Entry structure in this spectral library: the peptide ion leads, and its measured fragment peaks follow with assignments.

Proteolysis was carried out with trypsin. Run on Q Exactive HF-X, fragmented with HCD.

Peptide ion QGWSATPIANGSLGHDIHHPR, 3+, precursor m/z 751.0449
158.092 / 0.05 (a2),
159.091 / 0.48 (immonium W),
168.077 / 0.21 (b2-H2O),
169.060 / 0.05 (b2-NH3),
173.092 / 0.04 (internal AT),
175.119 / 0.09 (y1),
183.149 / 0.11 (internal PI-CO),
186.087 / 0.18 (b2),
187.087 / 0.10,
211.144 / 0.06 (internal PI),
216.114 / 0.04 (internal GW-CO),
242.149 / 0.05,
244.108 / 0.04 (internal GW),
246.124 / 0.05,
260.123 / 0.05 (internal SAT),
272.171 / 0.50 (y2),
282.181 / 0.05 (internal PIA),
289.096 / 0.04,
307.103 / 0.07,
326.156 / 0.04,
327.144 / 0.11,
354.154 / 0.06 (b3-H2O),
355.139 / 0.20 (b3-NH3),
372.167 / 0.22 (b3),
384.165 / 0.03,
409.230 / 0.26 (y3),
414.177 / 0.05,
423.178 / 0.04,
424.161 / 0.18,
441.188 / 0.05 (b4-H2O),
442.172 / 0.09 (b4-NH3),
449.192 / 0.06,
456.235 / 0.04 (y7++),
463.208 / 0.07,
467.219 / 0.05,
484.743 / 0.05 (y8++),
495.197 / 0.13,
512.222 / 0.05 (b5-H2O),
513.213 / 0.04 (b5-NH3),
540.950 / 0.06,
541.286 / 0.09 (y9++),
546.289 / 0.16 (y4),
595.262 / 0.05,
596.246 / 0.06,
612.255 / 0.09,
613.272 / 0.10 (b6-H2O),
614.257 / 0.10 (b6-NH3),
626.270 / 0.12,
631.279 / 0.05 (b6),
657.838 / 0.05,
659.373 / 0.21 (y5),
670.334 / 0.11 (y12++),
679.393 / 0.06,
697.342 / 0.04 (y13-NH3++),
705.852 / 0.27 (y13++),
711.323 / 0.07,
725.340 / 0.09,
739.036 / 0.06,
739.365 / 0.13 (b15++),
745.039 / 0.32 (prec-H2O+++),
762.395 / 0.08 (y14++),
774.400 / 0.13 (y6),
801.916 / 0.06 (y15-H2O++),
802.411 / 0.15 (y15-NH3++),
810.921 / 1.00 (y15++),
826.457 / 0.07,
839.432 / 0.04,
852.440 / 0.05 (y16-H2O++),
852.935 / 0.07 (y16-NH3++),
858.390 / 0.08,
861.444 / 0.33 (y16++),
872.407 / 0.10,
887.960 / 0.04 (y17-H2O++),
888.456 / 0.05 (y17-NH3++),
896.963 / 0.14 (y17++),
911.459 / 0.09 (y7),
925.931 / 0.04,
931.476 / 0.06 (y18-H2O++),
932.451 / 0.07,
933.444 / 0.08,
940.480 / 0.26 (y18++),
959.440 / 0.10,
962.467 / 0.05,
968.481 / 0.19 (y8),
973.454 / 0.13,
1033.519 / 0.07 (y19++),
1062.030 / 0.05 (y20++),
1081.564 / 0.07 (y9),
1087.496 / 0.07,
1101.514 / 0.08,
1168.594 / 0.04 (y10),
1174.601 / 0.04,
1212.612 / 0.04,
1225.615 / 0.09 (y11),
1261.542 / 0.06,
1300.644 / 0.05,
1339.661 / 0.09 (y12),
1349.670 / 0.05,
1410.696 / 0.09 (y13),
1620.831 / 0.03 (y15)
Assignment confidence: firm, 99%

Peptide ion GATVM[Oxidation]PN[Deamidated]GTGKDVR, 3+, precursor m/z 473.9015
101.071 / 0.11 (a2),
102.056 / 0.09,
110.072 / 0.13,
112.087 / 0.04 (immonium R-NH3),
115.087 / 0.04,
120.081 / 0.07,
129.065 / 0.06 (b2),
129.103 / 1.00,
130.087 / 0.10,
131.081 / 0.14,
136.076 / 0.08,
141.066 / 0.08,
143.118 / 0.08,
147.113 / 0.15,
155.117 / 0.05,
157.097 / 0.04,
159.076 / 0.15,
166.060 / 0.04,
166.086 / 0.08,
171.112 / 0.04,
173.091 / 0.05,
173.129 / 0.15,
175.119 / 0.28 (y1),
183.112 / 0.06,
185.091 / 0.06,
186.123 / 0.04,
187.072 / 0.09,
187.143 / 0.06,
195.111 / 0.04 (y3++),
201.086 / 0.03,
201.124 / 0.38,
210.024 / 0.06,
212.104 / 0.06 (b3-H2O),
218.150 / 0.25,
221.091 / 0.04,
228.135 / 0.10,
228.171 / 0.04,
229.117 / 0.06,
230.112 / 0.07 (b3),
234.144 / 0.06,
244.164 / 0.04,
246.154 / 0.05,
246.180 / 0.06,
247.056 / 0.04,
251.149 / 0.05,
256.130 / 0.07,
260.195 / 0.06,
261.154 / 0.04,
262.937 / 0.09,
264.073 / 0.08,
265.068 / 0.11,
274.188 / 0.36 (y2),
283.175 / 0.06,
296.924 / 0.19,
302.275 / 0.07,
308.656 / 0.09,
311.170 / 0.04 (b4-H2O),
338.931 / 0.05,
350.198 / 0.05,
359.203 / 0.04,
366.699 / 0.04 (y7++),
375.195 / 0.04,
415.749 / 0.12,
424.214 / 0.06 (y8++),
436.884 / 0.04,
444.287 / 0.07,
456.259 / 0.10,
457.237 / 0.05,
458.506 / 0.17,
458.753 / 0.06,
463.734 / 0.04 (y9-H2O++),
464.243 / 0.06,
464.756 / 0.07,
514.260 / 0.08 (y10-CH4SO++),
532.260 / 0.05,
537.254 / 0.04 (y10-H2O++),
545.228 / 0.04,
546.260 / 0.13 (y10++),
549.291 / 0.05,
573.309 / 0.06,
574.326 / 0.04 (y5),
575.311 / 0.06,
587.352 / 0.04,
588.369 / 0.08,
614.315 / 0.04,
644.295 / 0.04,
671.291 / 0.06,
675.336 / 0.06,
683.312 / 0.05,
715.330 / 0.04,
716.391 / 0.05,
717.410 / 0.20,
718.399 / 0.04,
732.389 / 0.06 (y7),
747.366 / 0.04,
759.387 / 0.08,
847.430 / 0.08 (y8),
848.416 / 0.04,
944.477 / 0.11 (y9),
945.467 / 0.05
Assignment confidence: firm, 98%